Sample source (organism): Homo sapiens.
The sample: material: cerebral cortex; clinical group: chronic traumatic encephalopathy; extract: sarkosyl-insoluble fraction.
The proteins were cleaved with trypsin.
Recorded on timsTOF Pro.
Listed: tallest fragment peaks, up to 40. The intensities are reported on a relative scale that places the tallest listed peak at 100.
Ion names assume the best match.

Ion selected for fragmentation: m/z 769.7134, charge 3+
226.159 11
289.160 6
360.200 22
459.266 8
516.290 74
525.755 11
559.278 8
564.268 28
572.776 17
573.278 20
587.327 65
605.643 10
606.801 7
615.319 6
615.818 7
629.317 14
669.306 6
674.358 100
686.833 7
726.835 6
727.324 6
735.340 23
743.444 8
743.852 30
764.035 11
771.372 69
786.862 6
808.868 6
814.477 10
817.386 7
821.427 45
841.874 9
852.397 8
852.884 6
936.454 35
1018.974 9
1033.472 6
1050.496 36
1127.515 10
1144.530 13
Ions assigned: 289.16 [y(2)] | 360.20 [y(3)] | 459.27 [y(4)] | 516.29 [y(5)] | 525.76 [y(10)^2+] | 572.78 [b(10)^2+] | 573.28 [b(10)^2+ M+1] | 587.33 [y(6)] | 629.32 [b(11)^2+] | 674.36 [y(7)] | 735.34 [b(13)-NH3^2+] | 743.85 [b(13)^2+] | 764.04 [prec-NH3^3+] | 808.87 [b(14)-NH3^2+] | 817.39 [b(14)^2+] | 821.43 [y(8)] | 852.40 [b(15)-NH3^2+] | 936.45 [y(9)] | 1018.97 [y(19)^2+] | 1033.47 [y(10)-NH3] | 1050.50 [y(10)] | 1127.52 [b(10)-NH3] | 1144.53 [b(10)]
Hits:
1) R[Deamidated]LTGFHETSNINDFSAGVANR	moderate
2) RLTGFHETSN[Deamidated]INDFSAGVANR	very low